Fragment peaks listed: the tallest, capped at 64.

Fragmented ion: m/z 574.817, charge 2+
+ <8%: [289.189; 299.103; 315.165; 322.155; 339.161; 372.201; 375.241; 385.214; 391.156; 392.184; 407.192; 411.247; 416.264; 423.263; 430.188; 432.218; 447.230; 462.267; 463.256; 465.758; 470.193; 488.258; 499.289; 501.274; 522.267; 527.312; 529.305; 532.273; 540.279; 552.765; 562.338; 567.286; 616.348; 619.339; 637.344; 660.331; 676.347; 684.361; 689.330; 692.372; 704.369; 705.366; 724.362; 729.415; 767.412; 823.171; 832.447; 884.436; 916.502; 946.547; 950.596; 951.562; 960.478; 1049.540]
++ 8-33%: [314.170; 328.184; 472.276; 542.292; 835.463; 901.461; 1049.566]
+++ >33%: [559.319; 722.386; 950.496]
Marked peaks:
y3: 375.241
y4: 462.267
y5: 559.319
y6: 722.386
y7: 835.463
y8: 950.496
y9: 1049.566
b3: 314.170
y5-NH3: 542.292
y6-H2O: 704.369
y6-NH3: 705.366
int(DLY): 392.184
Assignment: VVDLYPSSLR
Confidence: near certain
Formula: C52H85N13O16
Calculated mass: 1147.6237 Da
Taxon: Schizosaccharomyces pombe
Neutral mass: 1147.619 Da

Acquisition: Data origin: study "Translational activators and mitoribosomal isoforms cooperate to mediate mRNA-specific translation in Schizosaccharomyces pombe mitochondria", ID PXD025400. Sampled organism(s): Schizosaccharomyces pombe 927. The study identifies translational activators (Cbp7, Cbp8) and partners controlling Cytb and Cox1 synthesis in fission yeast mitochondria. cMyc-tagged Cbp7, Mrh5 and Ppr4 were immunoprecipitated from mitochondrial extracts, with an untagged wild type as control, and co-purifying proteins were identified by LC-MS/MS. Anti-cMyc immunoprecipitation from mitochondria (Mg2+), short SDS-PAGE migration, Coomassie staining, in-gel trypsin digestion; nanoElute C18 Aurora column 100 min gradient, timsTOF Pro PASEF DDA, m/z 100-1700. Digest: trypsin. The mass spectrometer was timsTOF Pro.